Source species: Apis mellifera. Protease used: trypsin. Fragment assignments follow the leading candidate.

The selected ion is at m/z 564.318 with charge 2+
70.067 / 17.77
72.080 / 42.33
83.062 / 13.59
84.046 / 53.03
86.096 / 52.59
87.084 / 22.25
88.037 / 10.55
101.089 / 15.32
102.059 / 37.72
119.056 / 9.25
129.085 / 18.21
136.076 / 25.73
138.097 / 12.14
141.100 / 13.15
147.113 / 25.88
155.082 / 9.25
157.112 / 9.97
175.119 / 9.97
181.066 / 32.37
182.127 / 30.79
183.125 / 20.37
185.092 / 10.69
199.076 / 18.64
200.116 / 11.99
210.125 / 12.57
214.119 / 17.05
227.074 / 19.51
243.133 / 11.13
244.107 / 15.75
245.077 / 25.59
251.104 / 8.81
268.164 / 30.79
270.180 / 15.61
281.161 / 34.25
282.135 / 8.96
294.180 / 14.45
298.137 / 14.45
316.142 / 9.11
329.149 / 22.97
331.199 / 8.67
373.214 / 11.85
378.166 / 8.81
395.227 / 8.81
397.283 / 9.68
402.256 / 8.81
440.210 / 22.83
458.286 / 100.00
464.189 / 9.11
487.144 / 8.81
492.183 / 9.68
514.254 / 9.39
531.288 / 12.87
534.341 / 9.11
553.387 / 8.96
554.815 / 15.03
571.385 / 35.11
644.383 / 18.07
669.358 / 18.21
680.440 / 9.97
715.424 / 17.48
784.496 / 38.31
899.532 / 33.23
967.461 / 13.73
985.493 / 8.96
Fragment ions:
- y1 +K, 147.113
- y5, 571.385
- y7 +NV, 784.496
- b2 +ED, 245.077
- internal DVN, 329.149
- Imm-P, 70.067
- Imm-V, 72.080
- Imm-E-H2O, 84.046
- Imm-L/I, 86.096
- Imm-D, 88.037
- Imm-E, 102.059
Possible identities:
1) EDVNVLPTLK | very likely, 90%
Elemental formula: C50H86N12O17
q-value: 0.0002
Source protein: Presequence protease, mitochondrial (413657, A0A7M7H675)
Residues: 562-571
Observed mass: 1126.621 Da